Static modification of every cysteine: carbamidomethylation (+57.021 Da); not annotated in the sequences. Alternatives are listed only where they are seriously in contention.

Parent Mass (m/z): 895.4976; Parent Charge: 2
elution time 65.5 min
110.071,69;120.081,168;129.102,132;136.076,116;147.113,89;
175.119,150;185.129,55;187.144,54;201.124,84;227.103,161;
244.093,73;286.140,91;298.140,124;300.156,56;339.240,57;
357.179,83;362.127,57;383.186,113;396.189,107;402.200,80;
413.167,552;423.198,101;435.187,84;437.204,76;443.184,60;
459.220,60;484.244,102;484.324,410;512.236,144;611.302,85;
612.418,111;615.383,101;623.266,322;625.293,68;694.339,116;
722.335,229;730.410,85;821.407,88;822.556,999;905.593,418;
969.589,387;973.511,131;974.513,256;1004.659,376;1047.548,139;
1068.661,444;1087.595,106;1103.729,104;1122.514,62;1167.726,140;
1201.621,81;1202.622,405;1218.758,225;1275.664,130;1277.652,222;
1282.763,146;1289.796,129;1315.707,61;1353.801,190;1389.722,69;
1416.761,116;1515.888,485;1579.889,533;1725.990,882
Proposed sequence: [-17.0265]-QVPEADVVM[+15.9949]PLKPVIR
Assignment confidence: very strong
PTMs: cyclisation to pyroglutamate on the N-terminus and oxidation on M9
Elemental formula: C81H136N20O23S
Matched intensity: 60%
Bonds covered: 10 of 15
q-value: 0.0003
Measured neutral mass: 1788.981 Da
Order taken from the database: Q1-V2, P3-E4, P10-L11, P13-I15
Labelled peaks:
* 175.119 = y1
* 286.140 = int. ADV
* 298.140 = int. PEA
* 339.240 = int. PLK
* 413.167 = int. PEAD
* 437.204 = b4
* 484.324 = y4
* 512.236 = int. PEADV
* 611.302 = int. PEADVV
* 612.418 = y5
* 623.266 = b6
* 694.339 = a7
* 722.335 = b7
* 821.407 = b8
* 822.556 = y7
* 905.593 = y8-CH4SO
* 969.589 = y8
* 1004.659 = y9-CH4SO
* 1068.661 = y9
* 1103.729 = y10-CH4SO
* 1167.726 = y10
* 1218.758 = y11-CH4SO
* 1282.763 = y11
* 1289.796 = y12-CH4SO
* 1353.801 = y12
* 1515.888 = y14-CH4SO
* 1579.889 = y14

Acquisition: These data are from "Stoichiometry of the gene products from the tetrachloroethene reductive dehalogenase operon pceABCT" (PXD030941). The proteins underwent trypsin digestion. MS/MS acquired on Orbitrap Exploris 480.